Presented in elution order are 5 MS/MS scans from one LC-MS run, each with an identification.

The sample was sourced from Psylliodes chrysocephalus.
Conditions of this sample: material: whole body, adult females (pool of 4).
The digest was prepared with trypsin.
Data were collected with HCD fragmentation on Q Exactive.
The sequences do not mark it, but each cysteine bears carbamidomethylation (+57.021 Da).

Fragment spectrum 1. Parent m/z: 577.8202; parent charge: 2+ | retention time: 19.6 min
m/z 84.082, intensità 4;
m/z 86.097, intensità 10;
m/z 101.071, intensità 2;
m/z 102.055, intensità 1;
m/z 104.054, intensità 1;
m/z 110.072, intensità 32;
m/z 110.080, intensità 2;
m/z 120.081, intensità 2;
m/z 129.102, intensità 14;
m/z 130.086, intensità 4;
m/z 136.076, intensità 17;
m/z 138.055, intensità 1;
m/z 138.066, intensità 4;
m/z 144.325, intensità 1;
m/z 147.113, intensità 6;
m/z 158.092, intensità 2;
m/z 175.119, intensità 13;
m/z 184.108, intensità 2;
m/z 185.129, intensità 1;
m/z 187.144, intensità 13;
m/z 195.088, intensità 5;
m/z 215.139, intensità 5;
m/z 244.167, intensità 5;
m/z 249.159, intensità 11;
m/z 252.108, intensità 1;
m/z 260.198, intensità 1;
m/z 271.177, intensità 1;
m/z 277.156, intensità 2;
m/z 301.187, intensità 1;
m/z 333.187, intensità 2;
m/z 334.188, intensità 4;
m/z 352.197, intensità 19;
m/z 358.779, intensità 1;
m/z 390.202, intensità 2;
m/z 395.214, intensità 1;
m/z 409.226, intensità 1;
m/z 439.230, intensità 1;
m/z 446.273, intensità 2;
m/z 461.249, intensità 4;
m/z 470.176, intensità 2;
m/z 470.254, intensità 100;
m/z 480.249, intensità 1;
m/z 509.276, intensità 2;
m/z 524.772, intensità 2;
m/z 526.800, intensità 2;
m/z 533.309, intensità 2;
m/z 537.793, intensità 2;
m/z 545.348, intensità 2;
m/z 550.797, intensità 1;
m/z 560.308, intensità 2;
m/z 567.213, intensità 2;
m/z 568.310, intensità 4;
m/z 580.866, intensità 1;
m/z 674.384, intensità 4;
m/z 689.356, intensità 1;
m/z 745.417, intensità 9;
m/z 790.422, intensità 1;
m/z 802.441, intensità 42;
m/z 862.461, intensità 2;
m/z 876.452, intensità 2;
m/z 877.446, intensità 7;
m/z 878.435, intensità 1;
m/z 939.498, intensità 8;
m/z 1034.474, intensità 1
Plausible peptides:
1) TLHGAEVLGTR picked at isotope +1	0.99
Molecular formula: C49H84N16O16
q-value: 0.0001
Residues whose order the peaks leave open: G9-T10
Peak annotations: 175.119 -> y1; 333.187 -> y3; 446.273 -> y4; 545.348 -> y5; 674.384 -> y6; 745.417 -> y7; 802.441 -> y8; 939.498 -> y9; 470.254 -> y9²⁺; 526.800 -> y10²⁺; 215.139 -> b2; 352.197 -> b3; 409.226 -> b4; 480.249 -> b5; 158.092 -> y1-NH3; 461.249 -> y9-H2O²⁺; 334.188 -> b3-H2O; 187.144 -> a2; 568.310 -> precursor-H2O²⁺; 195.088 -> int. HG; 86.097 -> imm(L/I); 102.055 -> imm(E); 110.072 -> imm(H)

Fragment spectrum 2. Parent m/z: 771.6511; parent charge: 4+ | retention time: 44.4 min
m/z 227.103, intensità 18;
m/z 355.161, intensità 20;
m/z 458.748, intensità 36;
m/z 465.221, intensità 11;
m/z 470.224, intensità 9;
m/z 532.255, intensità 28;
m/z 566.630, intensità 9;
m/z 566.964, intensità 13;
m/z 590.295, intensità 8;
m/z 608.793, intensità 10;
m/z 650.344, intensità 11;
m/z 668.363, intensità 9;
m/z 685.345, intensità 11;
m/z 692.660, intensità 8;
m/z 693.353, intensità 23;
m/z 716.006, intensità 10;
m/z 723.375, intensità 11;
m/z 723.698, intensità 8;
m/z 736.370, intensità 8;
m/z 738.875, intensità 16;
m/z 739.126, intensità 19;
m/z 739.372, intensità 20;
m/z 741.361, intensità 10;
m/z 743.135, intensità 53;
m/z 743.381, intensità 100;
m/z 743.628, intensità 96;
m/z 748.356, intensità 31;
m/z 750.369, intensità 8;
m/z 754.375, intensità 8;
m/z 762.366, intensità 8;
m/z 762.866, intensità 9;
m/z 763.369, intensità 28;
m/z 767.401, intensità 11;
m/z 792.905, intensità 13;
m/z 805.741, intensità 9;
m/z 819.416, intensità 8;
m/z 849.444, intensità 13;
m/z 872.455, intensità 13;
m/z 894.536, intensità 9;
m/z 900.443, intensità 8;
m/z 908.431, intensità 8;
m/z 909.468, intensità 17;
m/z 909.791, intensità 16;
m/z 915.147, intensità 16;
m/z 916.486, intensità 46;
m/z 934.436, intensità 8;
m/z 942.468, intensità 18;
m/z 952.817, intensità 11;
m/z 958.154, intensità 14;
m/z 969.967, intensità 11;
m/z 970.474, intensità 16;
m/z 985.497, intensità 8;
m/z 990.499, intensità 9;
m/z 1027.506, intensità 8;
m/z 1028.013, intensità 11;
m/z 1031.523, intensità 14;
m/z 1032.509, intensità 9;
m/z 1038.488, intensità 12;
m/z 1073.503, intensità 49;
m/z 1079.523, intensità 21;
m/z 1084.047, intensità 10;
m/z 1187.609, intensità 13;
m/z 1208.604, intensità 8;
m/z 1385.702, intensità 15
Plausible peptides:
1) IPEQSIILLHACAHNPTGVDPTKEQWK picked at isotope +1	0.99
Molecular formula: C137H216N38O41S
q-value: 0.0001
Residues whose order the peaks leave open: S5-I6, C12-H14, P16-T17, G18-V19, P21-K23, E24-K27
Peak annotations: 590.295 -> y4; 916.486 -> y7; 458.748 -> y7²⁺; 1031.523 -> y8; 1187.609 -> y10; 1385.702 -> y12; 693.353 -> y12²⁺; 750.369 -> y13²⁺; 934.436 -> y16²⁺; 969.967 -> y17²⁺; 1038.488 -> y18²⁺; 692.660 -> y18³⁺; 805.741 -> y21³⁺; 872.455 -> y23³⁺; 915.147 -> y24³⁺; 958.154 -> y25³⁺; 990.499 -> y26³⁺; 668.363 -> b6; 894.536 -> b8; 849.444 -> b15²⁺; 566.630 -> b15³⁺; 1084.047 -> b20²⁺; 741.361 -> y13-H2O²⁺; 650.344 -> b6-H2O; 355.161 -> int. PEQ; 470.224 -> int. PTGVD; 566.964 -> b15³⁺ iso1; 970.474 -> y17²⁺ iso1

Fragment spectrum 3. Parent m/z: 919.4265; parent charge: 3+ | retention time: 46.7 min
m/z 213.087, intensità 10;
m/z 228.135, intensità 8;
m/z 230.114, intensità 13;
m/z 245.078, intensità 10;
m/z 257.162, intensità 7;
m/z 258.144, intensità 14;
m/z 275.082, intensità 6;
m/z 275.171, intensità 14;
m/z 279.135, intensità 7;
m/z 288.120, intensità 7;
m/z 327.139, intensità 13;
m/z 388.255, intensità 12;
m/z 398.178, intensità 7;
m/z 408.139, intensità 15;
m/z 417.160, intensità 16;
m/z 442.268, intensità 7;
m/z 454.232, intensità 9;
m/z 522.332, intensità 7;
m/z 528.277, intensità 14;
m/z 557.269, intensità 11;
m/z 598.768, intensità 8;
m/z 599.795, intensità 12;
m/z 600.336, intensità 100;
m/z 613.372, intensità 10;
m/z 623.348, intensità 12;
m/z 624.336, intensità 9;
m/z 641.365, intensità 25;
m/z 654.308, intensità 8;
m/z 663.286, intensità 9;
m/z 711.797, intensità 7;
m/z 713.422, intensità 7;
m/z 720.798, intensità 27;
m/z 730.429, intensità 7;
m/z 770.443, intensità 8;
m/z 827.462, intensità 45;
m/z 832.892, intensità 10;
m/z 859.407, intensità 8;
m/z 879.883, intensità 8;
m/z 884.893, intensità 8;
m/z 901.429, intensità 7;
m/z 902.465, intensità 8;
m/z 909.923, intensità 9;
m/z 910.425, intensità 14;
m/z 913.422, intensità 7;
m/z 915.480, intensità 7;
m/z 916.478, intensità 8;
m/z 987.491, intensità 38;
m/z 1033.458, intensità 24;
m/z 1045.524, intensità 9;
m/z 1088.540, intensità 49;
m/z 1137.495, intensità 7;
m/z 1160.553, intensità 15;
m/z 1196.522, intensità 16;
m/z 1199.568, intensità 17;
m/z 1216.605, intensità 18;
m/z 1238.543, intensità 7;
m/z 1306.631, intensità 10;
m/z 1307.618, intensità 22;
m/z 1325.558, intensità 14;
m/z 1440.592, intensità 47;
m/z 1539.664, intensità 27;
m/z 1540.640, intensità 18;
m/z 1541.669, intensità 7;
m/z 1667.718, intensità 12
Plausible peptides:
1) SN(+0.98)TPRPESYYEDVQTCGGLPDIQK picked at isotope +1	0.90
Molecular formula: C117H179N31O44S
Residues whose order the peaks leave open: S1-R5, P6-Y9, P20-D21, Q23-K24
Peak annotations: 275.171 -> y2; 388.255 -> y3; 600.336 -> y5; 713.422 -> y6; 770.443 -> y7; 827.462 -> y8; 987.491 -> y9; 1088.540 -> y10; 1216.605 -> y11; 557.269 -> b5; 279.135 -> b5²⁺; 1033.458 -> b9; 1196.522 -> b10; 598.768 -> b10²⁺; 1325.558 -> b11; 663.286 -> b11²⁺; 1440.592 -> b12; 720.798 -> b12²⁺; 1539.664 -> b13; 1667.718 -> b14; 884.893 -> b15²⁺; 257.162 -> y2-H2O; 258.144 -> y2-NH3; 1199.568 -> y11-NH3; 599.795 -> y11-H2O²⁺; 711.797 -> b12-H2O²⁺; 913.422 -> precursor-NH3³⁺; 213.087 -> int. PD; 228.135 -> int. VQ; 230.114 -> int. QT; 245.078 -> int. ED; 275.082 -> int. CGG; 408.139 -> int. YED; 454.232 -> int. PDIQ

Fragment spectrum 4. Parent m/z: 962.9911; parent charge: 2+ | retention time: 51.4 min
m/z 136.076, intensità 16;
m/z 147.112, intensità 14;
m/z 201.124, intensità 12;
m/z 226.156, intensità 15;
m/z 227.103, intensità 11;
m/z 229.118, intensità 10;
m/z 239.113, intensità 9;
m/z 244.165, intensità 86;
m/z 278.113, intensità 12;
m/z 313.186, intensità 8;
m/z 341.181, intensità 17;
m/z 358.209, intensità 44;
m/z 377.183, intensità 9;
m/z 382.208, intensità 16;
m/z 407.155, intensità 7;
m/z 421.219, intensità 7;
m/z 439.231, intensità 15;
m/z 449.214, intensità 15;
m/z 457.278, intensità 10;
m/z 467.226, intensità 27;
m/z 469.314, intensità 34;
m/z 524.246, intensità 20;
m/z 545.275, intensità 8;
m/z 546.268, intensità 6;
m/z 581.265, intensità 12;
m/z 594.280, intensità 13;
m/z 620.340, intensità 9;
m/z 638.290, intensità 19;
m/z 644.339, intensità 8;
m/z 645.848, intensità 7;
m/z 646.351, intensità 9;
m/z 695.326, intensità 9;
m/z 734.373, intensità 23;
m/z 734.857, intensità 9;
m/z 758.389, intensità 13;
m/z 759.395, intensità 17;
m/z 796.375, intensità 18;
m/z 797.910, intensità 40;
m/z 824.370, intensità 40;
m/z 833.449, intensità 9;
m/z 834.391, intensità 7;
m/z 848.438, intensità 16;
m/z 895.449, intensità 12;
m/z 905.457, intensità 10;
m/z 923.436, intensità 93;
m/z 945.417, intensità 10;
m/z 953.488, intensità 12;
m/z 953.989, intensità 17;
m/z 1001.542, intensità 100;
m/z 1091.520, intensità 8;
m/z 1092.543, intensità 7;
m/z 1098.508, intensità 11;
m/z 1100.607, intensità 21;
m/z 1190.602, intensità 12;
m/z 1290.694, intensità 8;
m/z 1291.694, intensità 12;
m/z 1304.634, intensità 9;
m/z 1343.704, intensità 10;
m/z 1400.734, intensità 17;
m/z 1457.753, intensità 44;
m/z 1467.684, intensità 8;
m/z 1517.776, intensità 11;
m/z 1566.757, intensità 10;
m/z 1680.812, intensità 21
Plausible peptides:
1) DLTHGGGWVPAVNYVNPK picked at isotope +1	0.99
Molecular formula: C88H130N24O25
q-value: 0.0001
Residues whose order the peaks leave open: D1-L2, P10-A11
Peak annotations: 147.112 -> y1; 244.165 -> y2; 358.209 -> y3; 457.278 -> y4; 620.340 -> y5; 734.373 -> y6; 833.449 -> y7; 1001.542 -> y9; 1100.607 -> y10; 1343.704 -> y12; 1400.734 -> y13; 1457.753 -> y14; 797.910 -> y15²⁺; 848.438 -> y16²⁺; 229.118 -> b2; 467.226 -> b4; 524.246 -> b5; 581.265 -> b6; 638.290 -> b7; 824.370 -> b8; 923.436 -> b9; 1091.520 -> b11; 546.268 -> b11²⁺; 1190.602 -> b12; 1304.634 -> b13; 1467.684 -> b14; 1566.757 -> b15; 1680.812 -> b16; 226.156 -> y2-H2O; 341.181 -> y3-NH3; 449.214 -> b4-H2O; 201.124 -> a2; 439.231 -> a4; 796.375 -> a8; 953.488 -> precursor-H2O²⁺; 953.989 -> precursor-NH3²⁺; 239.113 -> int. TH; 278.113 -> int. NY; 377.183 -> int. VNY; 382.208 -> int. PAVN; 545.275 -> int. PAVNY; 644.339 -> int. PAVNYV; 136.076 -> imm(Y)

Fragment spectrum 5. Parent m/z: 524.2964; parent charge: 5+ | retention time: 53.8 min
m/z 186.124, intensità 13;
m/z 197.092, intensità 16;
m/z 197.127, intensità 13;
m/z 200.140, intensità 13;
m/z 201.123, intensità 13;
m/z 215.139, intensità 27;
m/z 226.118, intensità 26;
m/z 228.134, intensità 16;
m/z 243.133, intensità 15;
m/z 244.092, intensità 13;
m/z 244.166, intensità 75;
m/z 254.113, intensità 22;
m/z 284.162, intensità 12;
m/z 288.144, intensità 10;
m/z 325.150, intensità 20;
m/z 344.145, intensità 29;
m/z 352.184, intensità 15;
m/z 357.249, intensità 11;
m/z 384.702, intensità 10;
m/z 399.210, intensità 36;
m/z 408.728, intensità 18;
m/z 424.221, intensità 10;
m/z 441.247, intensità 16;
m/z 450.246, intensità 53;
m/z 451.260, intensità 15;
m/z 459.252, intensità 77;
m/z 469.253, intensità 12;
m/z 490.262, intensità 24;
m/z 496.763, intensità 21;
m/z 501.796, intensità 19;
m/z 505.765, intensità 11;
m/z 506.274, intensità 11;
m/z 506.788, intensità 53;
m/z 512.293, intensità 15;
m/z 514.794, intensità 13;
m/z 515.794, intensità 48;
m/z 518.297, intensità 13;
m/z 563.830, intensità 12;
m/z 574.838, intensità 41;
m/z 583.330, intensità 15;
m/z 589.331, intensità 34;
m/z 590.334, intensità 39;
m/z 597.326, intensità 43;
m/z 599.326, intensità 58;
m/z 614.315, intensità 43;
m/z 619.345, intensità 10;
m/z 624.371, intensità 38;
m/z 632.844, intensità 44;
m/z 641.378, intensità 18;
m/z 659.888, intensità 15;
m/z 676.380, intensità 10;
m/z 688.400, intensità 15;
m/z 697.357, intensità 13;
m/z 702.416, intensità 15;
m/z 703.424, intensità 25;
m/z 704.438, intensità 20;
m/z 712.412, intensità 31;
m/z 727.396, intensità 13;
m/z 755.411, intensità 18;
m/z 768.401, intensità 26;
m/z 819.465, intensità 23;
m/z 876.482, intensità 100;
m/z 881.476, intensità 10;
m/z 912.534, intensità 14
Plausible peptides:
1) RPQSPHLTIYAPQLTSLLSISHR picked at isotope +2	0.98
Molecular formula: C117H191N35O33
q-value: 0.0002
Residues whose order the peaks leave open: R1-S4, P5-H6, P12-Q13, L14-T15, S16-L17, S21-R23
Peak annotations: 399.210 -> y3; 512.293 -> y4; 599.326 -> y5; 712.412 -> y6; 912.534 -> y8; 563.830 -> y10²⁺; 676.380 -> y12²⁺; 451.260 -> y12³⁺; 469.253 -> b4; 352.184 -> b6²⁺; 408.728 -> b7²⁺; 459.252 -> b8²⁺; 515.794 -> b9²⁺; 597.326 -> b10²⁺; 632.844 -> b11²⁺; 619.345 -> y11-NH3²⁺; 450.246 -> b8-H2O²⁺; 506.788 -> b9-H2O²⁺